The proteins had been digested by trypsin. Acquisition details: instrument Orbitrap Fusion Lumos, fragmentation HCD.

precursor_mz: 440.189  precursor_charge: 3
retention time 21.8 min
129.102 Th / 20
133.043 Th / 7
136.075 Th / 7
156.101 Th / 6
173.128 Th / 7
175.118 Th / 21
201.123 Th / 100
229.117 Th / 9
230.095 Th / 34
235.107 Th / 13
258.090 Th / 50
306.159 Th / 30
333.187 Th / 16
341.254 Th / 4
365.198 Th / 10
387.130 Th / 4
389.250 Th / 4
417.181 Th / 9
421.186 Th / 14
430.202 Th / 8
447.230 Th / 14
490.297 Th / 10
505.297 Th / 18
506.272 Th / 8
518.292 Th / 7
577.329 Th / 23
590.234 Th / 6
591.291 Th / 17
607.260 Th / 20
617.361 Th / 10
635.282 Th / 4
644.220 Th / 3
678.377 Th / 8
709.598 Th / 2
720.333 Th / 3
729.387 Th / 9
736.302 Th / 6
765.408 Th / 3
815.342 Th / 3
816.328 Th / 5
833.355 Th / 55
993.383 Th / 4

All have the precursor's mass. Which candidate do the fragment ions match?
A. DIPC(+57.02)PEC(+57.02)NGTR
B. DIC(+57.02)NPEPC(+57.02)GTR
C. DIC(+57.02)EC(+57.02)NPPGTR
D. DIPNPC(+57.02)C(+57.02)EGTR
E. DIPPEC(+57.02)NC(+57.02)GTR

Which one? A, DIPC(+57.02)PEC(+57.02)NGTR. Matched fragment ions of the b and y series: 9 for A, 3 for B, 3 for C, 4 for D and 5 for E.

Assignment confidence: 99%
Labelled peaks: 175.12 (y1+), 333.19 (y3+), 447.23 (y4+), 607.26 (y5+), 736.30 (y6+), 833.36 (y7+), 417.18 (y7++), 993.38 (y8+), 229.12 (b2+), 430.20 (y4-NH3+), 590.23 (y5-NH3+), 815.34 (y7-H2O+), 816.33 (y7-NH3+), 201.12 (a2+), 230.10 (internal PC(+57.02)-CO), 258.09 (internal PC(+57.02)), 387.13 (internal C(+57.02)PE), 133.04 (immonium C(cam))